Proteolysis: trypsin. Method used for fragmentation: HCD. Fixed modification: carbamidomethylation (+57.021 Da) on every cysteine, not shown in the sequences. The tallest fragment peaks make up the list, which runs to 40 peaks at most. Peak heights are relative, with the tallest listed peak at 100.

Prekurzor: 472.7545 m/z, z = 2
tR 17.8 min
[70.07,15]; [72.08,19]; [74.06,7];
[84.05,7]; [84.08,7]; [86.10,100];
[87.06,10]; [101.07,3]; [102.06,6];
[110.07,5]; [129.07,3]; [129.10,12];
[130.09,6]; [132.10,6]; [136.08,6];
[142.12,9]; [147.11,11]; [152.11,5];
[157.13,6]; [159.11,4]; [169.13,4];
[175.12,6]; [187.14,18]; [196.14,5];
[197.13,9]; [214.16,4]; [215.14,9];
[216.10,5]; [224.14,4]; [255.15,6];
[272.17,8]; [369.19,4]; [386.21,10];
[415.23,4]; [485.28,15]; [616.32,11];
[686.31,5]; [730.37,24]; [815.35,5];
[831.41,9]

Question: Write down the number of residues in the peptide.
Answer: It contains 8 residues.

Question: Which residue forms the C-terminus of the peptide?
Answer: R = arginine.

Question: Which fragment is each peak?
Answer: 175.12: y1+ +R | 272.17: y2+ +P | 386.21: y3+ +N | 485.28: y4+ +V | 616.32: y5+ +M | 730.37: y6+ +N | 831.41: y7+ +T | 215.14: b2+ +LT | 255.15: y2-NH3+ | 369.19: y3-NH3+ | 197.13: b2-H2O+ | 187.14: a2+ | 216.10: internal TN | 70.07: Imm-P | 72.08: Imm-V | 74.06: Imm-T | 86.10: Imm-L/I | 87.06: Imm-N

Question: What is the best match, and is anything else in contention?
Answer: LTNMVNPR
Match confidence: 99%

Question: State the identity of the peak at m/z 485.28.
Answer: m/z 485.28: y4+, the last 4 residues (VNPR), charge 1+.

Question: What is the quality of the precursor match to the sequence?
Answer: Expected m/z 472.7527; deviation +3.7 ppm.

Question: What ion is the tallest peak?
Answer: The ion observed at m/z 86.10 is Imm-L/I. It represents the immonium ion of leucine or isoleucine.

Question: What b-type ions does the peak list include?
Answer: b2.